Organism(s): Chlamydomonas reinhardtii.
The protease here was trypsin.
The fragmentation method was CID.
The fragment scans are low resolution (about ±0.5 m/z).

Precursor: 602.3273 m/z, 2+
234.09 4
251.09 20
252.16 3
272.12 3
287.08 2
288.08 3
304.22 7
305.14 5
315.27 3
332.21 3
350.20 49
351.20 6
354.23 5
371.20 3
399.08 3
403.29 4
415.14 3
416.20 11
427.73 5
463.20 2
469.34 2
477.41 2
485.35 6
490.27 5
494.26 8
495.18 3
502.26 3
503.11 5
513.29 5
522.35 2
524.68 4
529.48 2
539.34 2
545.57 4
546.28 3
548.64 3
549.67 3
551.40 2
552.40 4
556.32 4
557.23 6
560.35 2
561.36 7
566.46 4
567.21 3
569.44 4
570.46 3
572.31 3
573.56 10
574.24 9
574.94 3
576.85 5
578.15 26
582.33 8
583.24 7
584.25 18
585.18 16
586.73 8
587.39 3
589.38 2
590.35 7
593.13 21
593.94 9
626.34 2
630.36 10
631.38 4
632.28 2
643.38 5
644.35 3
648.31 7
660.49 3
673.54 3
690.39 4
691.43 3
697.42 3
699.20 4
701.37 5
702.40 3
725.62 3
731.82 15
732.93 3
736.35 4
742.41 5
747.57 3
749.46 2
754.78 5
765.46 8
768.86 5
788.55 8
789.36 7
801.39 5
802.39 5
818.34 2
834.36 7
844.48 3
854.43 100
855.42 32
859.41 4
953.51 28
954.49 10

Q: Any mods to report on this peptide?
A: Negative.

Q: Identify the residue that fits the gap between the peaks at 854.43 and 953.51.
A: They sit 99.08 apart, and that matches valine (V) (residue mass 99.07).

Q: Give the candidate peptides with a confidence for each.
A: {"IHVPPEQLDR": "almost certain, 99%"}

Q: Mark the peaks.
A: y3 403.29, y7 854.43, y8 953.51, b2 251.09, b3 350.20, b7 801.39, b3-H2O 332.21, prec-H2O^2 593.13, b3 iso1 351.20, y7 iso1 855.42, y8 iso1 954.49

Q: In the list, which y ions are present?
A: y3, y7 and y8.